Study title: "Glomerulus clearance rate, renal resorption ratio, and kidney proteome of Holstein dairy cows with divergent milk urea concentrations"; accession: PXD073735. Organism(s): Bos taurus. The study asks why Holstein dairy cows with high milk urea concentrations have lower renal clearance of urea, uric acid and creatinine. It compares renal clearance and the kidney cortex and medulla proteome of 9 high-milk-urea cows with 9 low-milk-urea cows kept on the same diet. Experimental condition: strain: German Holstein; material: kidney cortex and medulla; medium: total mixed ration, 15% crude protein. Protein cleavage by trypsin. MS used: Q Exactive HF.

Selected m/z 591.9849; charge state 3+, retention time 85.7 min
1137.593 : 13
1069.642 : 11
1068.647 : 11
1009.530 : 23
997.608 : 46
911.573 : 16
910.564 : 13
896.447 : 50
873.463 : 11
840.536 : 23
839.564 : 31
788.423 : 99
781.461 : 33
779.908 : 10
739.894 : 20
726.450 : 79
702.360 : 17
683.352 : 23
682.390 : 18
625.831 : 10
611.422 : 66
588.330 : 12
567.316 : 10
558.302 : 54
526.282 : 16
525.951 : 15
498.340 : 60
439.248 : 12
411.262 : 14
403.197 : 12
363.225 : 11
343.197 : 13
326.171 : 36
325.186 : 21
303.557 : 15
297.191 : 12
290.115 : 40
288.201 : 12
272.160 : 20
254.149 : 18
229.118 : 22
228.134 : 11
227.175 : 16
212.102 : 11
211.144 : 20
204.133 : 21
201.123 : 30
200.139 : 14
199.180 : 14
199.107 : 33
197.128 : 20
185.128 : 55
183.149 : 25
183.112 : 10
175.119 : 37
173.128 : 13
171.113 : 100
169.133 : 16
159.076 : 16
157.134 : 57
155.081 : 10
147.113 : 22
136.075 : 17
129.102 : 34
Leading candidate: TPPLDLQLGHNNWLR
Estimated probability: 99%
Mods: none | Formula: C80H124N24O22 | Calculated mass: 1772.9322 Da | Matched intensity: 35% | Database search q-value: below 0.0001 | From protein: Ubiquitin protein ligase E3 component n-recognin 4 (UBR4, A0AAA9TU63) | Residues: 4181-4195 | Species: Bos taurus | Precursor neutral mass: 1772.933 Da | Order not fixed by the main ion series: D5-L6, G9-H10, N12-W13
Fragment assignments:
- 171.113: a_2
- 788.423: y_13++
- 558.302: y_14+++
- 896.447: y_7
- 175.119: y_1
- 326.171: internal PLD
- 199.107: b_2
- 1009.530: y_8
- 683.352: y_11++
- 739.894: y_12++
- 702.360: y_5
- 526.282: y_13+++ isotope
- 525.951: y_13+++
- 1137.593: y_9
- 288.201: y_2
- 588.330: y_4
- 779.908: y_13-NH3++
- 567.316: internal PLDLQ
Probably co-isolated: LASALDLPLLR [z=2] - b_2 185.128, b_3 272.160, b_4 343.197, y_4 498.340, y_5 611.422, y_6 726.450, y_8 910.564, y_9 997.608